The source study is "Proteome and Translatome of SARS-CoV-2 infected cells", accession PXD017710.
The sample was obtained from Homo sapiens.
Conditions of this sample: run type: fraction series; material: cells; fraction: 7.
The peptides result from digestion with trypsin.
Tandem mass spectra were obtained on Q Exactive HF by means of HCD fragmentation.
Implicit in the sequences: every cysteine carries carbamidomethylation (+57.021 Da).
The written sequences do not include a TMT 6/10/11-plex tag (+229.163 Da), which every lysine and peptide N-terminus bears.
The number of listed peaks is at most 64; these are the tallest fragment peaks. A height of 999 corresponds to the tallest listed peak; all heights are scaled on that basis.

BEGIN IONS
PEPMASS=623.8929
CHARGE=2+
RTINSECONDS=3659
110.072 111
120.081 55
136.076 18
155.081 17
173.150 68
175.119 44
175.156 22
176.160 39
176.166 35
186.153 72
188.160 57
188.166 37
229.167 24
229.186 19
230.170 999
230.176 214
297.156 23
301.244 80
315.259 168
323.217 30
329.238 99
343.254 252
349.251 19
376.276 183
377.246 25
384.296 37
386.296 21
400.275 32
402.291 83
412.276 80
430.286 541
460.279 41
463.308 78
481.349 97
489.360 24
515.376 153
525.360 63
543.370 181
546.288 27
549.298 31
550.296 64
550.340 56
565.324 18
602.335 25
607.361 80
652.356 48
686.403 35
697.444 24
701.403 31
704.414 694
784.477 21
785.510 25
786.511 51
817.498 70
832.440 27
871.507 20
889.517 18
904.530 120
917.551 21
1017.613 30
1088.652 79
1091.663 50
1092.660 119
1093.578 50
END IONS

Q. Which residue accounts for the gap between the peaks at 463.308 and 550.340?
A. The gap comes to 87.032. The residue that fits is serine (S), residue mass 87.032.

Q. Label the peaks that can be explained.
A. 155.08 is int PG, 230.17 is intact tag, 315.26 is a1, 343.25 is b1, 376.28 is y1, 402.29 is a2, 412.28 is b2-H2O, 430.29 is b2, 463.31 is y2, 515.38 is a3, 525.36 is b3-H2O, 543.37 is b3, 550.34 is y3, 607.36 is y4, 686.40 is y5-H2O, 697.44 is b5, 704.41 is y5, 784.48 is b6, 817.50 is y6, 871.51 is b7, 904.53 is y7

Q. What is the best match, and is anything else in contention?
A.
- LSLPGSSK 99%

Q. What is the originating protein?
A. E3 ubiquitin-protein ligase TRIP12 (TRIP12, Q14669), residues 277 to 284.